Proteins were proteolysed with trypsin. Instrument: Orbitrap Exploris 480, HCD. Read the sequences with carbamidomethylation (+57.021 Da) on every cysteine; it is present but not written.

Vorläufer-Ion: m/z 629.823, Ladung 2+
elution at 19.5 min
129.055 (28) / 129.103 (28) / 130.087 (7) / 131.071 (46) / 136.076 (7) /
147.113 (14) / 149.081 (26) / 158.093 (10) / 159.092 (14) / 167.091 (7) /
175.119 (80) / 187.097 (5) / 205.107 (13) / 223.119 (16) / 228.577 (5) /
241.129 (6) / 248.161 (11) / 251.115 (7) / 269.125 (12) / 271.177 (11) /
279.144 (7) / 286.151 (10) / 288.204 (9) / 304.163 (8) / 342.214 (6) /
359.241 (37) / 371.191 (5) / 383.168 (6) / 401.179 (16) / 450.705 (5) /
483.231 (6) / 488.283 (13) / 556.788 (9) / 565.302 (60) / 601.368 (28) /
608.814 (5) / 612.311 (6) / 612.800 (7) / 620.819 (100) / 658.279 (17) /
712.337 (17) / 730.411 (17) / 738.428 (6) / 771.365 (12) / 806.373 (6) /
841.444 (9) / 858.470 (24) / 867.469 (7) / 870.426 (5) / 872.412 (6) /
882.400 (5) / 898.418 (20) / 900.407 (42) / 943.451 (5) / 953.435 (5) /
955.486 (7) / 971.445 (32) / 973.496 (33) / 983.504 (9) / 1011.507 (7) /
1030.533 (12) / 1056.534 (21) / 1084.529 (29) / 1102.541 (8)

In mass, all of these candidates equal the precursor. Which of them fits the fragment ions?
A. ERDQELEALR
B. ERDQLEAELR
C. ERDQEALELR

ERDQELEALR, listed as A. b and y ions that find a matching peak: 17 for A, 12 for B and 12 for C.

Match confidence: very high
What each peak is: 175.119 (y1), 288.204 (y2), 359.241 (y3), 488.283 (y4), 601.368 (y5), 730.411 (y6), 858.470 (y7), 973.496 (y8), 565.302 (y9++), 286.151 (b2), 401.179 (b3), 658.279 (b5), 771.365 (b6), 900.407 (b7), 450.705 (b7++), 971.445 (b8), 1084.529 (b9), 158.093 (y1-NH3), 271.177 (y2-NH3), 342.214 (y3-NH3), 841.444 (y7-NH3), 955.486 (y8-H2O), 556.788 (y9-NH3++), 269.125 (b2-NH3), 383.168 (b3-H2O), 882.400 (b7-H2O), 953.435 (b8-H2O), 872.412 (a7), 943.451 (a8), 1056.534 (a9), 620.819 (p-H2O++), 371.191 (internal QEL)